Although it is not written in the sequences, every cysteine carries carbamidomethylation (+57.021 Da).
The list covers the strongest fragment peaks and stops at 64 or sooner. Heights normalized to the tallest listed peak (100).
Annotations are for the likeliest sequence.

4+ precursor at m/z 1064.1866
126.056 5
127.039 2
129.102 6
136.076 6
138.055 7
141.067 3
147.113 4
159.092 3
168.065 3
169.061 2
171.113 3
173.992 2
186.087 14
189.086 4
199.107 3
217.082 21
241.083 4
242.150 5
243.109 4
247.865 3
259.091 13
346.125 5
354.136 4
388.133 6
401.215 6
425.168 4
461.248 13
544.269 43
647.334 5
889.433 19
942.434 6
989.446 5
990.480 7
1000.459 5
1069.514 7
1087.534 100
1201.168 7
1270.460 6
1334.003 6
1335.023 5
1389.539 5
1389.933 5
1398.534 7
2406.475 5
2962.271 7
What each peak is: y1-H2O 129.102, y1 147.113, imm W 159.092, internal-PT-CO 171.113, internal-GQ 186.087, a2 189.086, internal-PT 199.107, b2 217.082, internal-EE-H2O 241.083, internal-GQG 243.109, internal-EE 259.091, b3 346.125, internal-EEE 388.133, y3 461.248, y9++ 544.269, y4 647.334, y7 889.433, y8 990.480, y9-H2O 1069.514, y9 1087.534, b21++ 1334.003, b22++ 1398.534
Peptide candidates:
1) SEEEEEEEEKEEEEEEEKEEEEGQGQPTGNAWWQK isolated at M+1, probability 0.85
2) something unlisted, probability 0.15
Modifications: none; Explained intensity: 73%; Bond coverage: 10 of 34; Source protein: Protein ATP1B4 (ATP1B4, Q9UN42); Species: Homo sapiens; Observed mass: 4252.717 Da (M+1 peak); Order not shown by the fragments: S1-E2, E4-E21, G23-Q26, G29-A31, W33-Q34

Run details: Sampled organism(s): Homo sapiens. The peptides result from digestion with trypsin. Fragment ions were generated by HCD.